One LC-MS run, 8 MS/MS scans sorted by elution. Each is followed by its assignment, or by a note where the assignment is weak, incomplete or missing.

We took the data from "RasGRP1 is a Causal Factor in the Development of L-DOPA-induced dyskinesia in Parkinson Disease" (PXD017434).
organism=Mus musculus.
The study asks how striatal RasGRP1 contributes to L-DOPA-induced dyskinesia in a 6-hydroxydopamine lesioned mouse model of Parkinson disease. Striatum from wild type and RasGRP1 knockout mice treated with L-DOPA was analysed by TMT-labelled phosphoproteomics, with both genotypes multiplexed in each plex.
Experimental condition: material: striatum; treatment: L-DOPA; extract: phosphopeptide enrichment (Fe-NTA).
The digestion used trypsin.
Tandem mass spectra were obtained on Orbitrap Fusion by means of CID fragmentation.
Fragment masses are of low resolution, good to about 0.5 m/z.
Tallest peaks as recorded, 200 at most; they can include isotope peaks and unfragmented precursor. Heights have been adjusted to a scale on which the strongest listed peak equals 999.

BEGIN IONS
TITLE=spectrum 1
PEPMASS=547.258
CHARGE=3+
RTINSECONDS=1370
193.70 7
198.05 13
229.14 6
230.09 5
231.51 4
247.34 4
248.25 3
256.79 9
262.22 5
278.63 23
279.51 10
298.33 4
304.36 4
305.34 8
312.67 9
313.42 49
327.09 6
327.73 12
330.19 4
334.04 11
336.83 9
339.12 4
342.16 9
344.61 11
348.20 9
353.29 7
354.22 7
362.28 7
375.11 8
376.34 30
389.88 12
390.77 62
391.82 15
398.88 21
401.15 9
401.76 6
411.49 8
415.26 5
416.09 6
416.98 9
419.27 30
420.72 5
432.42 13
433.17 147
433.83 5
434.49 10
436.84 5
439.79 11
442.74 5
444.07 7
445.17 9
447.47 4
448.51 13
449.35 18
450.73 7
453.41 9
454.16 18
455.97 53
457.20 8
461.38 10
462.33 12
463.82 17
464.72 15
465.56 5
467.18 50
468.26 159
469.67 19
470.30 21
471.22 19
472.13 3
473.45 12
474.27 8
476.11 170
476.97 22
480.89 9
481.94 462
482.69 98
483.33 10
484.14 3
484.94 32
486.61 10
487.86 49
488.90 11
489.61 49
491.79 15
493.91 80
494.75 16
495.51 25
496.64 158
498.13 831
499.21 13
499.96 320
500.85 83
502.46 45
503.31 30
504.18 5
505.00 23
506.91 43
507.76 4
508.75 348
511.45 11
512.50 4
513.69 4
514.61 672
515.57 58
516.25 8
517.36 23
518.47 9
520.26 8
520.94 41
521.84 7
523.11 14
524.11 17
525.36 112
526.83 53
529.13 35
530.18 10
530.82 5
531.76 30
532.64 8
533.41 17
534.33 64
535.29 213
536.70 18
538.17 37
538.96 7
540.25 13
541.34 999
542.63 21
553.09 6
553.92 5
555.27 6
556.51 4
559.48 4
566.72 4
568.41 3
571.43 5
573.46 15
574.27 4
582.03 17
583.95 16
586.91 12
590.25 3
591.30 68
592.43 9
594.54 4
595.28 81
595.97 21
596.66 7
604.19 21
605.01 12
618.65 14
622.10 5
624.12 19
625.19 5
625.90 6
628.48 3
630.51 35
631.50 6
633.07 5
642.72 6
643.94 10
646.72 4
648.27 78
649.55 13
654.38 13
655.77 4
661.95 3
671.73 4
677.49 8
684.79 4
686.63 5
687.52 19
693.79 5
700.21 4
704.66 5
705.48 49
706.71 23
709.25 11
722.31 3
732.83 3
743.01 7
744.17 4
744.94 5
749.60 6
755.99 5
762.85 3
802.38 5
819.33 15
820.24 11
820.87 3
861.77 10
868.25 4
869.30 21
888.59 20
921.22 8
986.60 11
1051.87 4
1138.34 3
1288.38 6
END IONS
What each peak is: 376.34 (y1 +K(tmt)); 433.17 (y2 +G); 534.33 (y3 +T); 591.30 (y4 +G); 648.27 (y5 +G); 705.48 (y6 +G); 493.91 (y9++ +S(ph)GG); 468.26 (b6++); 496.64 (b7++ +G); 525.36 (b8++ +G); 604.19 (b10++ +GT); 470.30 (b2-NH3); 278.63 (b3-H3PO4++); 390.77 (b5-H3PO4++); 419.27 (b6-H3PO4++); 476.11 (b8-H3PO4++); 505.00 (b9-H3PO4++); 595.28 (b10-H2O++); 514.61 (p-H3PO4+++); 541.34 (p-H2O+++); 592.43 (y4 13C)
Best candidate: (tmt)-RTS(ph)S(ph)GGGGGTGK(tmt) (medium); alternatively (tmt)-RT(ph)SS(ph)GGGGGTGK(tmt) (very low)
The doubt is over which residue is modified.
Protein match: ERC protein 2 (Erc2, Q6PH08)

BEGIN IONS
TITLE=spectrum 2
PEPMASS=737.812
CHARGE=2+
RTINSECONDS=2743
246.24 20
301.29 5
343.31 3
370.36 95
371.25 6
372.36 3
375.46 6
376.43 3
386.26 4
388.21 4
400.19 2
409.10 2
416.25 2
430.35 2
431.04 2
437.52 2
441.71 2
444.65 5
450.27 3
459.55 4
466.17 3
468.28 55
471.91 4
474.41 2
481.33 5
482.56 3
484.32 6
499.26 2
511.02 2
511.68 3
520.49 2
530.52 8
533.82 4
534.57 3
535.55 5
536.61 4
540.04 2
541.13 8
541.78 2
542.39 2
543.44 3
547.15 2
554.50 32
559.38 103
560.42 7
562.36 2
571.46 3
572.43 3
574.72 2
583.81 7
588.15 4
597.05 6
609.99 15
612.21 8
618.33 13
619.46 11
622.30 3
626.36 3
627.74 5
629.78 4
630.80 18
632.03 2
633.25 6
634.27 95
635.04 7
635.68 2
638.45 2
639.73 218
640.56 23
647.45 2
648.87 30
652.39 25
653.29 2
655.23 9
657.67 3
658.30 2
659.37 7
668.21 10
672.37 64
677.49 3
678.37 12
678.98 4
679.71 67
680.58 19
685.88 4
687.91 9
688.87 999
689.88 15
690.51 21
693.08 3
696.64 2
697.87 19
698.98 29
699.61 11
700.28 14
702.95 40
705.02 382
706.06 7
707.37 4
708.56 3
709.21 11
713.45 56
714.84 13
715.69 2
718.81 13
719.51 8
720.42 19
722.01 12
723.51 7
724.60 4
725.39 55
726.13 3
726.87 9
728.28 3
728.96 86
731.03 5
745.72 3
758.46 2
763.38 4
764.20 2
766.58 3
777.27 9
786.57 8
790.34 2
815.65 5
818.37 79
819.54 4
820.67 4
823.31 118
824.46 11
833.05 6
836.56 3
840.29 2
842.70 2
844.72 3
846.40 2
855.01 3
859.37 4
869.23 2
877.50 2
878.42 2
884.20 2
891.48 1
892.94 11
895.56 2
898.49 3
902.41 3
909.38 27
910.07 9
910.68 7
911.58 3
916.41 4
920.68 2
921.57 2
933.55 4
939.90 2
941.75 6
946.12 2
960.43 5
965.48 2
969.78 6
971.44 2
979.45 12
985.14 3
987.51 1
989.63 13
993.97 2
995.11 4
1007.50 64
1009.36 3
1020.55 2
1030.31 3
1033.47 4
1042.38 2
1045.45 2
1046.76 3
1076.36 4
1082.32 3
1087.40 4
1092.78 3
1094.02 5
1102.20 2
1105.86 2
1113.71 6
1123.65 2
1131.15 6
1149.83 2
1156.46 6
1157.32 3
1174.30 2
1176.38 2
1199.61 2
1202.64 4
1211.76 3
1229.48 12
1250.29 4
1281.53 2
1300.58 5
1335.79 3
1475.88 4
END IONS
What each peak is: 246.24 (y2 +AR); 559.38 (y5 +PSE); 823.31 (y7 +PS(ph)); 1007.50 (y9 +PS); 468.28 (b2 +(tmt)-AS(ph)); 652.39 (b4 +PS); 725.39 (y7-H3PO4); 909.38 (y9-H3PO4); 370.36 (b2-H3PO4); 554.50 (b4-H3PO4); 634.27 (b4-H2O); 818.37 (b6-H3PO4); 688.87 (p-H3PO4++); 728.96 (p-H2O++); 371.25 (b2-H3PO4 13C); 560.42 (y5 13C); 653.29 (b4 13C); 819.54 (b6-H3PO4 13C); 824.46 (y7 13C)
Best candidate: (tmt)-AS(ph)PSPS(ph)PSEAR (fairly high)
Mods: a TMT 6/10/11-plex tag on the N-terminus, phosphorylation on S2 and phosphorylation on S6
Theoretical neutral mass: 1473.6105 Da
Bonds covered: 4 of 10
Protein match: Proline-rich transmembrane protein 2 (Prrt2, E9PUL5)
Order not fixed by the main ion series: A1-S2, P3-S4, P5-S6, P7-E9, A10-R11

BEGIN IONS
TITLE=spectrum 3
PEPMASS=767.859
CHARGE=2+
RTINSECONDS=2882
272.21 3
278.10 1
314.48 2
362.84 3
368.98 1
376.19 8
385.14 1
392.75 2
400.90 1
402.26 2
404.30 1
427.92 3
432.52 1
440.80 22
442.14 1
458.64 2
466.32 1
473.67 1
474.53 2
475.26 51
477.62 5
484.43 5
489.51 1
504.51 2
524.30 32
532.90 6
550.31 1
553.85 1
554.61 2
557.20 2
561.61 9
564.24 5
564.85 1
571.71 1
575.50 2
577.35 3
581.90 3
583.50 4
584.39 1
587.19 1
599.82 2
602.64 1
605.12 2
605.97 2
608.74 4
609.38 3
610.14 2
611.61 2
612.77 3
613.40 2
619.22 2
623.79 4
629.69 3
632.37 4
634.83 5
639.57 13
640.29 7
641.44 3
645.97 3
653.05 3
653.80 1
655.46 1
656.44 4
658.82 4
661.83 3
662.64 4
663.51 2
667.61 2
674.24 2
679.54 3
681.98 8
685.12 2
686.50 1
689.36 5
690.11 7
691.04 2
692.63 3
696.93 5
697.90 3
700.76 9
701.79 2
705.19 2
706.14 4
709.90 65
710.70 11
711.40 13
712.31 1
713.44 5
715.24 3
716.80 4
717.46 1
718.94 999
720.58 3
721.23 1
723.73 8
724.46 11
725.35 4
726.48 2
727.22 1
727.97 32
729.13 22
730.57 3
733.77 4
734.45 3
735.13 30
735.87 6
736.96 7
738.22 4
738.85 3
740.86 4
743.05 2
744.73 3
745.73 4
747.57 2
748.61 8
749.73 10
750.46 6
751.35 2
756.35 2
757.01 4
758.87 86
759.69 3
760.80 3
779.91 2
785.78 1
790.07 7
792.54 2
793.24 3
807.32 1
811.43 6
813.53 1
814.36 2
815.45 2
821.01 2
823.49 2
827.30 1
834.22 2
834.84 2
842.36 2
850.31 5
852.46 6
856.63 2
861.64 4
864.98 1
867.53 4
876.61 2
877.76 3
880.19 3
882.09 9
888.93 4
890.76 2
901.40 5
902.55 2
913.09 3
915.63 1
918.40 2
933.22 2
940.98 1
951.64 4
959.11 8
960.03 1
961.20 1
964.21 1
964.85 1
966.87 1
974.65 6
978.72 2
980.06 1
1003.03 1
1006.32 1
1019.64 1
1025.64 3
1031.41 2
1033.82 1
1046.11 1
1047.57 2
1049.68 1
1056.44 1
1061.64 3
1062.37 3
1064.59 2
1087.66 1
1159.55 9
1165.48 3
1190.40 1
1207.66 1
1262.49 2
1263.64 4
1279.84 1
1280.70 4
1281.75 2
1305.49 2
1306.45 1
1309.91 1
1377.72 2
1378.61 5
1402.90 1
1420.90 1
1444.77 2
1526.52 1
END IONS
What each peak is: 440.80 (y5++); 524.30 (y6++ +S(ph)); 475.26 (y6-H3PO4++); 718.94 (p-H3PO4++); 758.87 (p-H2O++)
Best candidate: (ac)-ASATDS(ph)RYGQK(tmt) (medium); alternatively (ac)-AS(ph)ATDSRYGQK(tmt) (very low)
The doubt is over which residue is modified.
Protein match: Ras-related protein Rab-3A (Rab3a, P63011)

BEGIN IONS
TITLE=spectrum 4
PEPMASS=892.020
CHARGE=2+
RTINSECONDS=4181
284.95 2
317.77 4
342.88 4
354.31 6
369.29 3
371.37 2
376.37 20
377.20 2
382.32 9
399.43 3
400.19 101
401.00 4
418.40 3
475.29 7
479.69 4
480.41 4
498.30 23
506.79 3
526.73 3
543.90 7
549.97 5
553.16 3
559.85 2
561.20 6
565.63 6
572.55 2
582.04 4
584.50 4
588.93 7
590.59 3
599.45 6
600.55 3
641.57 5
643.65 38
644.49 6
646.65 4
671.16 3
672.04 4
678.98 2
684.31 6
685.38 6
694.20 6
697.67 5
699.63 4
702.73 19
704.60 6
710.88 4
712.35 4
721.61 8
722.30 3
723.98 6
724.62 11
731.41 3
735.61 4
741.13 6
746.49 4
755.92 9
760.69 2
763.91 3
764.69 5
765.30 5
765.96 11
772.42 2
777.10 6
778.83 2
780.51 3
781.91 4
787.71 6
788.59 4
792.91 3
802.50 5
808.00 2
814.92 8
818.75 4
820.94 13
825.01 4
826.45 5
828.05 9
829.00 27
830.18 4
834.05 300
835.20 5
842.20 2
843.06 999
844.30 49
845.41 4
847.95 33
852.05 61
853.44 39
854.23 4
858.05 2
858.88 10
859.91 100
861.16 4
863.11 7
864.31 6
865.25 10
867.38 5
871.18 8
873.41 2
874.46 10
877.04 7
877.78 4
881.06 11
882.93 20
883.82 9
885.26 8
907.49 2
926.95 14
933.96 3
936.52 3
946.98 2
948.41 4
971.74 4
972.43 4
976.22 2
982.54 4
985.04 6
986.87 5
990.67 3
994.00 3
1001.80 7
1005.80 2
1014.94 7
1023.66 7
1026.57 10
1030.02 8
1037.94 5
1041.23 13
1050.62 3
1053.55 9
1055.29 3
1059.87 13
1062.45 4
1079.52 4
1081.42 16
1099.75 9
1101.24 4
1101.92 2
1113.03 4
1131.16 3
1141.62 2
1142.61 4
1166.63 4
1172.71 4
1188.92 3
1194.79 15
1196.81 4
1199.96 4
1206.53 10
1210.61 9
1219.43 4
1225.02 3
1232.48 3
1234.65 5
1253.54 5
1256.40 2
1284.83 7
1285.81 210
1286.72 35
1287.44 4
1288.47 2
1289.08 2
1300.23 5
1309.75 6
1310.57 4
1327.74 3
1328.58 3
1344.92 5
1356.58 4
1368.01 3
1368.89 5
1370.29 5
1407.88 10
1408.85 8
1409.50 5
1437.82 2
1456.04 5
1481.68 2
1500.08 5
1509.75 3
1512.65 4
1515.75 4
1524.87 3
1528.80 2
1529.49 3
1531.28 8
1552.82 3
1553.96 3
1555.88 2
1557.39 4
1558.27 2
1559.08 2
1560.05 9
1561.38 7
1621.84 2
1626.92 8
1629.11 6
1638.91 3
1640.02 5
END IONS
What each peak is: 1285.81 (y7); 643.65 (y7++); 498.30 (b2 +(tmt)-ST(ph)); 400.19 (b2-H3PO4); 843.06 (p-H3PO4++); 882.93 (p-H2O++); 401.00 (b2-H3PO4 13C); 1286.72 (y7 13C)
Best candidate: (tmt)-ST(ph)PEK(tmt)LNVK(tmt) (fairly high); alternatively (tmt)-S(ph)TPEK(tmt)LNVK(tmt) (very low)
The doubt is over which residue is modified.
Mods: a TMT 6/10/11-plex tag on the N-terminus, phosphorylation on T2, a TMT 6/10/11-plex tag on K5 and a TMT 6/10/11-plex tag on K9
Theoretical neutral mass: 1782.0261 Da
Bonds covered: 1 of 8
Order not fixed by the main ion series: S1-T2, P3-K9

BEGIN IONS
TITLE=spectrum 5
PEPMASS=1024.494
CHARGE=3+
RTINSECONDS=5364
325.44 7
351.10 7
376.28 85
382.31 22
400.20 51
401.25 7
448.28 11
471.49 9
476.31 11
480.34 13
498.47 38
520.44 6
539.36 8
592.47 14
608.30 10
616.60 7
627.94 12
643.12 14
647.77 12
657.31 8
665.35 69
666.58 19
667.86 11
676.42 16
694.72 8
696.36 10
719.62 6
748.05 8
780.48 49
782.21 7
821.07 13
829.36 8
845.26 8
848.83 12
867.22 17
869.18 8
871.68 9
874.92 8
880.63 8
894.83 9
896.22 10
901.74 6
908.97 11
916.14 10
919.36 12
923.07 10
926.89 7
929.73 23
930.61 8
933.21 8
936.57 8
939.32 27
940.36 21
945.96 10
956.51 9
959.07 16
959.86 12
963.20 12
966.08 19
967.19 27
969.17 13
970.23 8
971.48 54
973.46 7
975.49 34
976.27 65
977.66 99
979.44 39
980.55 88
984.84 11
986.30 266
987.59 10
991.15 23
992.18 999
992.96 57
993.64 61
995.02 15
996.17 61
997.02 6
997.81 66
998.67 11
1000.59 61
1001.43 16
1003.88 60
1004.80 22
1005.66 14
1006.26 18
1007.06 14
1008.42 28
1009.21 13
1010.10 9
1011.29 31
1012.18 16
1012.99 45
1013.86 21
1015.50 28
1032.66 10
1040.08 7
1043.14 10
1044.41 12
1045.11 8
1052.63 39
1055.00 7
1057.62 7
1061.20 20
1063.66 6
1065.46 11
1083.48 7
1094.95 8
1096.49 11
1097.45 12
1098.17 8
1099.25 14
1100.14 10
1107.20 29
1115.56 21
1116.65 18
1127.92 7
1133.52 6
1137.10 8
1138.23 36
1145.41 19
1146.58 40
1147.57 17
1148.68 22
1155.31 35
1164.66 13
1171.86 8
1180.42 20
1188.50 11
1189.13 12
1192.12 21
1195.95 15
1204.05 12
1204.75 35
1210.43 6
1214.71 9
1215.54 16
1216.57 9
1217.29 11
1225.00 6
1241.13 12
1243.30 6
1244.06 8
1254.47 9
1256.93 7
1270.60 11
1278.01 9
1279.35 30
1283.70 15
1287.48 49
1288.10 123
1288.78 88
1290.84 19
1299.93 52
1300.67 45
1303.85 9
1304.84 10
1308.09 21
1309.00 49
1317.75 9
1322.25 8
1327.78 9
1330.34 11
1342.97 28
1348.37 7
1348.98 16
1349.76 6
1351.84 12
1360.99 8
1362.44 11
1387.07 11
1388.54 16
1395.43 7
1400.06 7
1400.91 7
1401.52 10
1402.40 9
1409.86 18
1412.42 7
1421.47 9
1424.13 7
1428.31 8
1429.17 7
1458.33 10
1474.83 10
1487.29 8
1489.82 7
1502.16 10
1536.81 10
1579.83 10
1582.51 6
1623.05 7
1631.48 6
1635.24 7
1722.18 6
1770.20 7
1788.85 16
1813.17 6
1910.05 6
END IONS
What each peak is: 376.28 (y1 +K(tmt)); 665.35 (y4 +SSD); 780.48 (y5 +D); 1115.56 (y8 +YGD); 1288.10 (y23++); 1146.58 (b20++); 400.20 (b2-H3PO4); 1008.42 (b8-H2O); 1155.31 (b21-H3PO4++); 1299.93 (b24-H3PO4++); 992.18 (p-H3PO4+++); 401.25 (b2-H3PO4 13C); 1116.65 (y8 13C)
Best candidate: (tmt)-TS(ph)PTSGEGTRPGGIIHVYGDDSSDK(tmt) (fairly high); alternatively (tmt)-T(ph)SPTSGEGTRPGGIIHVYGDDSSDK(tmt) (very low)
The doubt is over which residue is modified.
Mods: a TMT 6/10/11-plex tag on the N-terminus, phosphorylation on S2 and a TMT 6/10/11-plex tag on K25
Theoretical neutral mass: 3070.4650 Da
Bonds covered: 5 of 24
Order not fixed by the main ion series: T1-S2, P3-V17, Y18-D20, S22-D24

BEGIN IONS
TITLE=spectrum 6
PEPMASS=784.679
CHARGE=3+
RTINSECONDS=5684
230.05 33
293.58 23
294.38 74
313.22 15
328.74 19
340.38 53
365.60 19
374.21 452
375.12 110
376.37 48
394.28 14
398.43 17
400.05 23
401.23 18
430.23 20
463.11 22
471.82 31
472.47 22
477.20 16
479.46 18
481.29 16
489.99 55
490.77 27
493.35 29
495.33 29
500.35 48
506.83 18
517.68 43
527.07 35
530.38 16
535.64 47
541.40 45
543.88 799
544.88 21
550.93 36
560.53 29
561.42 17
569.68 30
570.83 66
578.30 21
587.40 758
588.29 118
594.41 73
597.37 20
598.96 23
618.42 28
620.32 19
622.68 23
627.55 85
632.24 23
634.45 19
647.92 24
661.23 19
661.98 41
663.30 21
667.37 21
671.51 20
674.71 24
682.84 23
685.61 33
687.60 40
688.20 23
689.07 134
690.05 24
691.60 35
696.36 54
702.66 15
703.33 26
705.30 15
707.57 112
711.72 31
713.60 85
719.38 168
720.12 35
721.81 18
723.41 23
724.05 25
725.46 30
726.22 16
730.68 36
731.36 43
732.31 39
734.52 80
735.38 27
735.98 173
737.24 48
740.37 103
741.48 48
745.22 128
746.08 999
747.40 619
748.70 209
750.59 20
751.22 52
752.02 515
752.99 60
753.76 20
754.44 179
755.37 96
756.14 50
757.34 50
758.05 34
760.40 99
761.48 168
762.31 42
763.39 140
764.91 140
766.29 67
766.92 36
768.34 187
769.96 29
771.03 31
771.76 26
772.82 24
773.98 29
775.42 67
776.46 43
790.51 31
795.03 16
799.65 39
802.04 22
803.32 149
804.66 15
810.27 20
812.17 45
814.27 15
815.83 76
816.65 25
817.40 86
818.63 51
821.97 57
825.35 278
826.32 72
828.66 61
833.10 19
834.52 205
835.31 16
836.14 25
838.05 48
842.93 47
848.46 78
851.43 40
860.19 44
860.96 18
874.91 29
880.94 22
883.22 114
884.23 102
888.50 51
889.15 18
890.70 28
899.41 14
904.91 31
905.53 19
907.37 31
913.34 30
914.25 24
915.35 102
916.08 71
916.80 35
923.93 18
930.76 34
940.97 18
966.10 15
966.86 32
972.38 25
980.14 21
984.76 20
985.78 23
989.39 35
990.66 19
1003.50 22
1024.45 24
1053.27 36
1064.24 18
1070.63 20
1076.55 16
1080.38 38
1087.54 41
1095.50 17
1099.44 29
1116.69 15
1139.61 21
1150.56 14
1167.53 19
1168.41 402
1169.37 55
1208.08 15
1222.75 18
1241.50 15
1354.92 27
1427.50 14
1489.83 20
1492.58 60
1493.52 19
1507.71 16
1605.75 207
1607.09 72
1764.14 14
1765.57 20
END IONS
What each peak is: 587.40 (y3 +PNK(tmt)); 747.40 (y4 +C(cam)); 374.21 (y4++); 543.88 (y7++ +PEI); 627.55 (y8++ +S(ph)); 719.38 (y10++ +PS); 915.35 (b6); 1099.44 (b8 +PS); 1492.58 (b11 +S(ph)PE); 1605.75 (b12 +I); 803.32 (b12++); 1765.57 (b13 +C(cam)); 703.33 (b5-H3PO4); 817.40 (b6-H3PO4); 1168.41 (b9-H3PO4); 1507.71 (b12-H3PO4); 754.44 (b12-H3PO4++); 834.52 (b13-H3PO4++); 883.22 (b14-H3PO4++ or b13++); 752.02 (p-H3PO4+++); 588.29 (y3 13C); 1169.37 (b9-H3PO4 13C); 1493.52 (b11 13C)
Best candidate: (tmt)-SETS(ph)SNPSS(ph)PEIC(cam)PNK(tmt) (very low); alternatively (tmt)-SET(ph)SSNPSS(ph)PEIC(cam)PNK(tmt) (very low); alternatively (tmt)-SETS(ph)SNPS(ph)SPEIC(cam)PNK(tmt) (very low); alternatively (tmt)-SETSS(ph)NPSS(ph)PEIC(cam)PNK(tmt) (very low)
The doubt is over which residue is modified.

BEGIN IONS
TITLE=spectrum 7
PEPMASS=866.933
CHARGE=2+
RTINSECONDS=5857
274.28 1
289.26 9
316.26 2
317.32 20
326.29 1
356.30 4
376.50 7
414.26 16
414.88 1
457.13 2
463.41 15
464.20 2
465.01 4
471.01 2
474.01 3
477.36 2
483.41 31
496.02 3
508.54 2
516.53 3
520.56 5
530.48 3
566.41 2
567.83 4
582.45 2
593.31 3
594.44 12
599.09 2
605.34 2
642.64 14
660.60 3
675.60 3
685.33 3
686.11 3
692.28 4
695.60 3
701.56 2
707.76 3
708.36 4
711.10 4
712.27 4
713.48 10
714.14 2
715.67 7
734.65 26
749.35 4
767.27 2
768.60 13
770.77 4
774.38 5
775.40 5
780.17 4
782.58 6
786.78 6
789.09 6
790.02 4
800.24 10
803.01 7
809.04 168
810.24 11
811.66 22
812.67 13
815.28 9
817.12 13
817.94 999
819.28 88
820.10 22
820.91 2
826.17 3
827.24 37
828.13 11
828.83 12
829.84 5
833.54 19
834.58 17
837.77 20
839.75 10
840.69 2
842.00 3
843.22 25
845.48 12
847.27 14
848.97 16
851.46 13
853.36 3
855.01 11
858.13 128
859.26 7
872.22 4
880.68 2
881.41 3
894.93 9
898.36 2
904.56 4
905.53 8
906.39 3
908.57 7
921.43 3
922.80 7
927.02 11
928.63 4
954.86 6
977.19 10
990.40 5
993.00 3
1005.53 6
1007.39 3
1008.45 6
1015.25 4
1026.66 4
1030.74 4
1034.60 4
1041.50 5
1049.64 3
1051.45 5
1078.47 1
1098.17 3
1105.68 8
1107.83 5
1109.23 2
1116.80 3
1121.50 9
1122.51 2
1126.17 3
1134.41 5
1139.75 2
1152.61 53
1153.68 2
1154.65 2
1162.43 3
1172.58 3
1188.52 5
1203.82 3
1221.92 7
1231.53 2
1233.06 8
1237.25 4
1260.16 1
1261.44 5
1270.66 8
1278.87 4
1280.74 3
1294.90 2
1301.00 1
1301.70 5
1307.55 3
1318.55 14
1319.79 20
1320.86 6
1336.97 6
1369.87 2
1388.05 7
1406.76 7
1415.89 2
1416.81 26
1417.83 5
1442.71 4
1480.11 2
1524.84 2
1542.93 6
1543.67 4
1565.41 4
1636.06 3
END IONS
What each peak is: 1152.61 (y8); 1416.81 (y10 +PS(ph)); 317.32 (b1 +(tmt)-S); 811.66 (b5); 483.41 (b3-H3PO4); 817.94 (p-H3PO4++); 858.13 (p-H2O++); 812.67 (b5 13C); 1153.68 (y8 13C); 1417.83 (y10 13C)
Best candidate: (tmt)-SPS(ph)TESQLMSK(tmt) (fairly high)
Mods: a TMT 6/10/11-plex tag on the N-terminus, phosphorylation on S3 and a TMT 6/10/11-plex tag on K11
Theoretical neutral mass: 1731.8520 Da
Bonds covered: 3 of 10
Protein match: Beta-adducin (Add2, Q9QYB8)
Order not fixed by the main ion series: P2-S3, T4-E5, S6-K11

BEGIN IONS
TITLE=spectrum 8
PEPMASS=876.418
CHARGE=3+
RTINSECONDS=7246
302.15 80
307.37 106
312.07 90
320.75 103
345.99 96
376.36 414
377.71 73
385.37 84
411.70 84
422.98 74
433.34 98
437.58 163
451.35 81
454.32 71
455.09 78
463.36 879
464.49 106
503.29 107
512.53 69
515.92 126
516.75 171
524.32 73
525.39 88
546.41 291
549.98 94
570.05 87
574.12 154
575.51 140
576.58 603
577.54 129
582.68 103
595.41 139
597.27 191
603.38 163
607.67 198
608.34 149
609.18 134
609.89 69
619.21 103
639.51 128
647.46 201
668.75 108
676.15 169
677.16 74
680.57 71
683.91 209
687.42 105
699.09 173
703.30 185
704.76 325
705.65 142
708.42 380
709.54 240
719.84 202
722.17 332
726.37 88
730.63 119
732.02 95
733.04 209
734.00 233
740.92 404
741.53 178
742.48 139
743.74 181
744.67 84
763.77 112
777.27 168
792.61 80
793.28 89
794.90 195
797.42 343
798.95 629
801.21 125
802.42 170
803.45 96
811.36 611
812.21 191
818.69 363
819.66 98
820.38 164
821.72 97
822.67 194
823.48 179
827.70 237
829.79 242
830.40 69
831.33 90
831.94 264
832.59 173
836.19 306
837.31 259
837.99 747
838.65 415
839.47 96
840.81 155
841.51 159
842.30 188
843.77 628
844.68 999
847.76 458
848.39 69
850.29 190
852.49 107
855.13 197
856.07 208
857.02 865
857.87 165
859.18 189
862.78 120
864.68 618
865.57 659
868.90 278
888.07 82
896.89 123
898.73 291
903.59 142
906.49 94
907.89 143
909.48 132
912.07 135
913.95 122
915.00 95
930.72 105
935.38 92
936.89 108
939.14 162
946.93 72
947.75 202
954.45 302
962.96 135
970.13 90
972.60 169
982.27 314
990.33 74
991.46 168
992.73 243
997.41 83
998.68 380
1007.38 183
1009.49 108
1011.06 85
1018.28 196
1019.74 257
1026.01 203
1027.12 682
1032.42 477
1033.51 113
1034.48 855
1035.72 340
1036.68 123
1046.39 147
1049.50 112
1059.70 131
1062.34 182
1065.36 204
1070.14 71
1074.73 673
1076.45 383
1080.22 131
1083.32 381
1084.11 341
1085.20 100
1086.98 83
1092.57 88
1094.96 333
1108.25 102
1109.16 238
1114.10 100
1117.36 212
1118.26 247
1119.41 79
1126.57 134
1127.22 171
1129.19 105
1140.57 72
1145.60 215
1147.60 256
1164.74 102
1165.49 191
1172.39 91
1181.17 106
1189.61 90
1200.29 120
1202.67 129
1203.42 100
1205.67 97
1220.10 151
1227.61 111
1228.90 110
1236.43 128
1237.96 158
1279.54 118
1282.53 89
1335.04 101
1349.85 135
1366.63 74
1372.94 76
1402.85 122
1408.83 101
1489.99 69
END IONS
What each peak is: 376.36 (y1 +K(tmt)); 463.36 (y2 +S); 576.58 (y3 +L); 704.76 (y4 +Q); 818.69 (y5 +N); 1034.48 (y7 +SE); 1349.85 (y10 +GEE); 740.92 (y11++ +M); 855.13 (y13++ +ID); 454.32 (b2 +(tmt)-SH); 1032.42 (b7); 1147.60 (b8 +D); 733.04 (b11++ +MGE); 797.42 (b12++ +E); 1083.32 (b17++); 1126.57 (b18++ +S); 708.42 (b5-H3PO4); 1366.63 (b11-H3PO4); 843.77 (p-H3PO4+++); 464.49 (y2 13C); 577.54 (y3 13C); 705.65 (y4 13C); 819.66 (y5 13C); 1033.51 (b7 13C)
Best candidate: (tmt)-SHNAS(ph)IIDMGEESENQLSK(tmt) (fairly high)
Mods: a TMT 6/10/11-plex tag on the N-terminus, phosphorylation on S5 and a TMT 6/10/11-plex tag on K19
Theoretical neutral mass: 2626.2352 Da
Bonds covered: 12 of 18
Protein match: Calcium-dependent secretion activator 1 (Cadps, Q80TJ1)
Order not fixed by the main ion series: S1-H2, N3-I6, G10-E11, S13-E14